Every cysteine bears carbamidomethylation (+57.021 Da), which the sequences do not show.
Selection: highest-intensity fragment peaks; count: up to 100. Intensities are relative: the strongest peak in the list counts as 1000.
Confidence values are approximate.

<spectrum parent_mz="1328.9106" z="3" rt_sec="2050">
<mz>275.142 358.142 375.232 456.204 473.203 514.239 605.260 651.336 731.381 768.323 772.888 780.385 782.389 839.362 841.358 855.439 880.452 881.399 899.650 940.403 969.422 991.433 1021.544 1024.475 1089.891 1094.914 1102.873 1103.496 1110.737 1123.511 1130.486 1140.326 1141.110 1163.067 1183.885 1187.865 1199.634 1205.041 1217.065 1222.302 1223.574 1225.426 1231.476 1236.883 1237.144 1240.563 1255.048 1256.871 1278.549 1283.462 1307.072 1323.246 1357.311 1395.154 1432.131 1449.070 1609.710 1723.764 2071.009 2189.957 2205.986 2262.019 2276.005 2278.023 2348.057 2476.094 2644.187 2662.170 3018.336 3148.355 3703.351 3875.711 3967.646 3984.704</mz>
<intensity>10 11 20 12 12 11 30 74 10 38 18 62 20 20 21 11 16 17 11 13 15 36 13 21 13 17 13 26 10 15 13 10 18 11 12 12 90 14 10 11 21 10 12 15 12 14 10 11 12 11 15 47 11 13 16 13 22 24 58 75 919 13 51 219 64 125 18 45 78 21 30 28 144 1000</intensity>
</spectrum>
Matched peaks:
- y5, 651.336
- y6, 780.385
- y9, 1123.511
- y15, 1723.764
- y19, 2205.986
- y19++, 1103.496
- y21, 2348.057
- y22, 2476.094
- y28, 3018.336
- b6, 605.260
- b7, 768.323
- b8, 839.362
- y20-NH3++, 1130.486
- y24-NH3, 2644.187
- b5-H2O, 456.204
- p-NH3+++, 1323.246
- internal-QEQS, 473.203
Best hit: TATEAMYAQGGDQGQQAAPQQEQSGDNVEDVEFEEVK, probability 90%
PTMs: none
Formula: C164H250N46O68S
Mass error: -3.5 ppm
Matched intensity: 39%
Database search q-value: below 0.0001
From protein: Chaperone protein DnaK (dnaK, A5FGL1)
Position in protein: 591-627
Observed mass: 3983.710 Da

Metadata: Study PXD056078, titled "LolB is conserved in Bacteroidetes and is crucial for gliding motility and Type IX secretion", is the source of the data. The sample comes from Flavobacterium johnsoniae. The peptides come from proteins digested with trypsin. Run on timsTOF Pro.